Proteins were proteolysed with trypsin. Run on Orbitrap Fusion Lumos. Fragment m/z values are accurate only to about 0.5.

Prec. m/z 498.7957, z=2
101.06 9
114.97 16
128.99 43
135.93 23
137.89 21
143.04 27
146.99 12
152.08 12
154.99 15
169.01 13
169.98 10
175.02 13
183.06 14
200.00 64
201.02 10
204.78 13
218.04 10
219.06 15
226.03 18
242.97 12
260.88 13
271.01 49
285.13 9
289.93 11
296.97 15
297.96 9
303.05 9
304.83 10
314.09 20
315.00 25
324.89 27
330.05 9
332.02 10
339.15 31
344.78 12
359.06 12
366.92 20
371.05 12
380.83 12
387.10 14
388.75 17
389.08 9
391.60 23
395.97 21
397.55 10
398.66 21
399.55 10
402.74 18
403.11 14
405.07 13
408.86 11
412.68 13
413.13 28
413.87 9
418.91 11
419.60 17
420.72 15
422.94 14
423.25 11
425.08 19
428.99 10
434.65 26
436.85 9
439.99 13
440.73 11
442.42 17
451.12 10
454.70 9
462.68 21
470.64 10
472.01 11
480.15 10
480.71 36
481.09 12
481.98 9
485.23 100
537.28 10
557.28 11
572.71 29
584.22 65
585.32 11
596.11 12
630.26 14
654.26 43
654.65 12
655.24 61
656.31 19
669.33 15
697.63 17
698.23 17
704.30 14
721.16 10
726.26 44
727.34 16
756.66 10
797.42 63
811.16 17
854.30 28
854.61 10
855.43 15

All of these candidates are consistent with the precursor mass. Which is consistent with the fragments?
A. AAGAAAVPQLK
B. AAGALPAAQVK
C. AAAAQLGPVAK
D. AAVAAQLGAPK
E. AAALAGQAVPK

The answer is AAGAAAVPQLK, option A.

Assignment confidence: firm
What each peak is:
a2	114.97
y1-H2O	128.99
b2	143.04
y1	146.99
b3	200.00
b4	271.01
b6	413.13
y4	485.23
y5	584.22
y5+i	585.32
y6	655.24
y6+i	656.31
y7	726.26
y7+i	727.34
y8	797.42